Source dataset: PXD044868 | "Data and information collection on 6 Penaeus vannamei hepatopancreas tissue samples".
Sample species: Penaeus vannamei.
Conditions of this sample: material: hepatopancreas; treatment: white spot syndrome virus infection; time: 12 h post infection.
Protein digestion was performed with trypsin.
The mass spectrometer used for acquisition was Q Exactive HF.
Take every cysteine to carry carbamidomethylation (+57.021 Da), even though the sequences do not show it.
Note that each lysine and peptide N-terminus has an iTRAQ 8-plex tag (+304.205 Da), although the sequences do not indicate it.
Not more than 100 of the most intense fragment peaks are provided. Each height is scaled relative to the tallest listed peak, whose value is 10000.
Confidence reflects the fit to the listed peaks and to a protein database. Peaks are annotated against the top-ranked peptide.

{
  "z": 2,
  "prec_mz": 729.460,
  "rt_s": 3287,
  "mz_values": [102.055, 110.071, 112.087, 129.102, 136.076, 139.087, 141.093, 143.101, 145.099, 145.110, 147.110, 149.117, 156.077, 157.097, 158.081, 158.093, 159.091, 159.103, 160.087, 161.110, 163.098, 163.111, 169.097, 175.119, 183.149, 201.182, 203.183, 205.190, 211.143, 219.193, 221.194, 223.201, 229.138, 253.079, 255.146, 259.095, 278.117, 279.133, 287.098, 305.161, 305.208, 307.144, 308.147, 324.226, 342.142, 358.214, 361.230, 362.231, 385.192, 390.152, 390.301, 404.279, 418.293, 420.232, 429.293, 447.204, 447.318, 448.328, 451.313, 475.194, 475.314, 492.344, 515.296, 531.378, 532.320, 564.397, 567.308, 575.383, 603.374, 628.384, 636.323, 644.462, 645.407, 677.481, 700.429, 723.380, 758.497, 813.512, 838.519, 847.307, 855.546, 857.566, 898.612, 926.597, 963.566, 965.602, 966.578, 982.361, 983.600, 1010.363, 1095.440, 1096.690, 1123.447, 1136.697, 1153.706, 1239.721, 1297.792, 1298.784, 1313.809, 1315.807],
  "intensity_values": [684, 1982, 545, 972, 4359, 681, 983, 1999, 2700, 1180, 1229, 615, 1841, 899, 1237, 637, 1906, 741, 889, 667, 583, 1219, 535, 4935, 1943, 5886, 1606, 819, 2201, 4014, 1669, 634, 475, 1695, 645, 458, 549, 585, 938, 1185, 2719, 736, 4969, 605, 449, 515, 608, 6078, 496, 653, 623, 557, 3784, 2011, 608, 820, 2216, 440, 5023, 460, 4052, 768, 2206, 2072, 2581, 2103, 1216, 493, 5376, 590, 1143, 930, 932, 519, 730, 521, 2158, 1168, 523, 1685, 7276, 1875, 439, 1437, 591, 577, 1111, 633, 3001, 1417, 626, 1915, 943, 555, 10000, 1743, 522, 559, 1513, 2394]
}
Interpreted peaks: {"y7": 855.55, "b1": 362.23, "b3": 603.37, "y1": 175.12, "b2": 475.31, "y8": 983.60, "y4": 532.32, "a2": 447.32, "y4-NH3": 515.30, "y6": 758.50, "y9": 1096.69, "b6": 926.60, "y2-NH3": 305.16, "b5": 813.51, "y8-NH3": 966.58, "y5": 645.41, "b4": 700.43, "y1-NH3": 158.09, "int(PIL)": 324.23, "y5-NH3": 628.38, "immonium R-NH3": 112.09, "y7-NH3": 838.52, "int(PIF)": 358.21, "a3": 575.38}
Top candidate: GIQPILPIFR
Certainty: very high, 99%
Runners-up: none found
Modifications: only the fixed ones
Elemental formula: C63[13C]7H116N17[15N]O15
Theoretical neutral mass: 1456.9073 Da
Explained intensity: 32%
Cleavages seen: 7 of 9
Protein: Translational activator GCN1 (C7M84_016804, A0A423SM26)
Position in protein: 2066-2075
Measured neutral mass: 1456.905 Da
Order not fixed by the main ion series: P7-F9